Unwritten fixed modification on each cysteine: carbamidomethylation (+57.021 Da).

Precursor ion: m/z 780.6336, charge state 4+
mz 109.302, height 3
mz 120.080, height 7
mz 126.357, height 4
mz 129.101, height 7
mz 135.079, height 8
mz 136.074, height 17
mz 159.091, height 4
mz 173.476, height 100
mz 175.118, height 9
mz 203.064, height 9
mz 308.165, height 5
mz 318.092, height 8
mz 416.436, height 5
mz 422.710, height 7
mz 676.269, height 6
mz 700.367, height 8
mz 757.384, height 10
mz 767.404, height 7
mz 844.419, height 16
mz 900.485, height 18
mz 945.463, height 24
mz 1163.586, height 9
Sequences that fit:
1) SDDPSQTSSFLWHVPLTYITSGSTTVHR, 90%
Mods: none | Elemental formula: C138H207N37O46 | Calculated mass: 3118.4996 Da | Precursor mass error: +1.8 ppm | Intensity explained: 41% | Bond coverage: 7 of 27 | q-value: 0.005 | Source protein: Aminopeptidase (ROHU_016448, A0A498NJS0) | Protein positions: 546-573 | Species: Labeo rohita | Order taken from the database: S1-D2, P4-I19, S23-H27
Ions assigned:
* 175.118 = y1 +R
* 700.367 = y6
* 757.384 = y7 +G
* 844.419 = y8 +S
* 422.710 = y8++
* 945.463 = y9 +T
* 203.064 = b2 +SD
* 318.092 = b3 +D
* 120.080 = imm. F
* 136.074 = imm. Y
* 159.091 = imm. W

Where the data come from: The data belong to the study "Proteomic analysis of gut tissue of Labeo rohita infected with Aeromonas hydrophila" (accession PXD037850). Species: Labeo rohita. The digesting enzyme was trypsin. Acquisition details: instrument Orbitrap Fusion, fragmentation HCD.